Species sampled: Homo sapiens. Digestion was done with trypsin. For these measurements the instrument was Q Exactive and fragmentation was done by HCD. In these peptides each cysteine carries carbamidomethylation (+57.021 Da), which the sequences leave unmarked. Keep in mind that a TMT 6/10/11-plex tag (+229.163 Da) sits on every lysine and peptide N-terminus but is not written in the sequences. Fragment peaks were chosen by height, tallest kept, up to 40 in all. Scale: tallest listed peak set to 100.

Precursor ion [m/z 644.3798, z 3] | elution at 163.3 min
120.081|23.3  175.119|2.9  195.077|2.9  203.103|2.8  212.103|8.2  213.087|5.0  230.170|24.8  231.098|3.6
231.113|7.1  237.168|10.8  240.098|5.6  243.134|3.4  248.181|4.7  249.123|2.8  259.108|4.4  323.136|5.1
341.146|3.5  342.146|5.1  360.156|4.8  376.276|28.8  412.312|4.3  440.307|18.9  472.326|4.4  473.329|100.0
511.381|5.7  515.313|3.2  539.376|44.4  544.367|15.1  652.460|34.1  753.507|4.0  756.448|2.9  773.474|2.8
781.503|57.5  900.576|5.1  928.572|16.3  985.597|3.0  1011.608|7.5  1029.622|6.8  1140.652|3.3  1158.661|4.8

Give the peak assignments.
376.28 y1; 473.33 y2; 237.17 y2++; 544.37 y3; 773.47 y5; 440.31 b2; 539.38 b3; 652.46 b4; 781.50 b5; 928.57 b6; 1029.62 b7; 1158.66 b8; 756.45 y5-NH3; 1011.61 b7-H2O; 1140.65 b8-H2O; 412.31 a2; 511.38 a3; 753.51 a5; 900.58 a6; 203.10 internal TE-CO; 213.09 internal TE-H2O; 231.10 internal TE; 231.11 internal FT-H2O; 243.13 internal IE; 249.12 internal FT; 120.08 immonium F; 230.17 whole tag

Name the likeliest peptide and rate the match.
PLVIEFTEQTAPK
Probability correct: 99%